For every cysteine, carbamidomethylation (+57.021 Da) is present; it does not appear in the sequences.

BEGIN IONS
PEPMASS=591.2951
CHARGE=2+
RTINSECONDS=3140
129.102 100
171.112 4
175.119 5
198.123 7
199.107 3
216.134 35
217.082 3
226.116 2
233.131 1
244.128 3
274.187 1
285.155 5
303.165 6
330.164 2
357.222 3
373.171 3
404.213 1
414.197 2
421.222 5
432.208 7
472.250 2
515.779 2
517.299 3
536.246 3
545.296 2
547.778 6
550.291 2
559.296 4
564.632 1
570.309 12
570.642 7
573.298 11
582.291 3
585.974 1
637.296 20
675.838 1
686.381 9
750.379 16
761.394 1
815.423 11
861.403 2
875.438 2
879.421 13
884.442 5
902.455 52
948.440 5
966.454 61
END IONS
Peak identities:
y1: 175.119
y2: 274.187
y3: 421.222
y4: 536.246
y5: 637.296
y6: 750.379
y7: 879.421
y8: 966.454
y9 2+: 547.778
b2: 216.134
b3: 303.165
b4: 432.208
b5: 545.296
y3-CH4SO: 357.222
y4-CH4SO: 472.250
y5-CH4SO: 573.298
y6-CH4SO: 686.381
y7-CH4SO: 815.423
y7-H2O: 861.403
y8-CH4SO: 902.455
y8-H2O: 948.440
y9-CH4SO 2+: 515.779
b2-H2O: 198.123
b2-NH3: 199.107
b3-H2O: 285.155
b4-H2O: 414.197
a4: 404.213
a5: 517.299
p-CH4SO 2+: 559.296
p-H2O 2+: 582.291
int(SE): 217.082
int(SEI): 330.164
Plausible peptides: {"SKSEITDM(+15.99)VR": "almost certain, 99%"}
Elemental formula: C47H84N14O19S
Theoretical neutral mass: 1180.5758 Da
Precursor error: -0.1 ppm
From protein: Type II inositol 1,4,5-trisphosphate 5-phosphatase (INPP5B, P32019)
Neutral mass: 1180.576 Da
Order not shown by the fragments: none

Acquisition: Derived from Homo sapiens. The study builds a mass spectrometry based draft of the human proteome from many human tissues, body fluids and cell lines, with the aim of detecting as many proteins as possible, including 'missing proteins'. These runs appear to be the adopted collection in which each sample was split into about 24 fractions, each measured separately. Proteins were digested with trypsin. Which fragmentation method? HCD.